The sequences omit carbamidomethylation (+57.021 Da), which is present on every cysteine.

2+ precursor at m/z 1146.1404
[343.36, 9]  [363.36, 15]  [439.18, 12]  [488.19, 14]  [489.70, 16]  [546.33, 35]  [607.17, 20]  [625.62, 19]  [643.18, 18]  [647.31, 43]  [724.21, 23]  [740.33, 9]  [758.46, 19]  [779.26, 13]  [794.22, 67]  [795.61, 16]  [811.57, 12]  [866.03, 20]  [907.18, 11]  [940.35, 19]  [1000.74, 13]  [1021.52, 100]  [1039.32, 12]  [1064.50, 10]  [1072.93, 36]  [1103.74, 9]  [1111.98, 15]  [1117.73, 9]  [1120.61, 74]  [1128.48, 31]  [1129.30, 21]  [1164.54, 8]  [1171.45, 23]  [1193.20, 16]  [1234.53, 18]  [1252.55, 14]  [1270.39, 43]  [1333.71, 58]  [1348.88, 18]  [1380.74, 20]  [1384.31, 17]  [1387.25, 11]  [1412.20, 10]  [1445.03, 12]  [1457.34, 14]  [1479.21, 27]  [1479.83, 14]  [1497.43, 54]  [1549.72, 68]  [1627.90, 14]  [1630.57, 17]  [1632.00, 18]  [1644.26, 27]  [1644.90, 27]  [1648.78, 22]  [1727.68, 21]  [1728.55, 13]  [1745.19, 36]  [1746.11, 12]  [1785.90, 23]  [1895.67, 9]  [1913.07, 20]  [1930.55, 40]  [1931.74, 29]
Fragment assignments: y5 = 546.33, b6 = 643.18, y6 = 647.31, b7-H2O = 724.21, y7 = 794.22, b8-H2O = 811.57, b9-H2O = 940.35, y9 = 1021.52, y10 = 1120.61, b11 = 1171.45, b12-H2O = 1252.55, b12 = 1270.39, y12 = 1333.71, b14-H2O = 1479.83, y14 = 1549.72, b15-NH3 = 1627.90, b15 = 1644.90, y15 = 1648.78, b17-NH3 = 1785.90, b18-H2O = 1913.07
Plausible peptides:
#1 VETLTVVSENVVNIFTGQITK (90%)
Mods: none
Calculated monoisotopic mass: 2290.2420 Da
Bond coverage: 8 of 20
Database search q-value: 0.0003
From protein: Phenylalanine--tRNA ligase beta subunit (pheT, A0ABY6HKW3)
Residues: 32-52
Precursor neutral mass: 2290.266 Da

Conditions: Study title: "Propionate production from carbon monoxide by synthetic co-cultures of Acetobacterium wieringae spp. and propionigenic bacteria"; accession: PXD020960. Organisms in this study: Acetobacterium wieringae and Anaerotignum neopropionicum DSM 3847. Sample conditions: strain: Acetobacterium wieringae strain JM + Anaerotignum neopropionicum DSM 3847; material: cell pellet; treatment: carbon monoxide with 20 mM acetate; medium: basal medium with 1 mM formate, 0.1 g/L yeast extract, 20 mM acetate, CO/N2/CO2 (50:30:20) headspace; time: day 4; extract: SDS lysate, in-gel trypsin digest; fraction: gel slice 1. The digestion used trypsin. Instrument and fragmentation method: LTQ Orbitrap, CID. The fragment scans are low resolution (about ±0.5 m/z).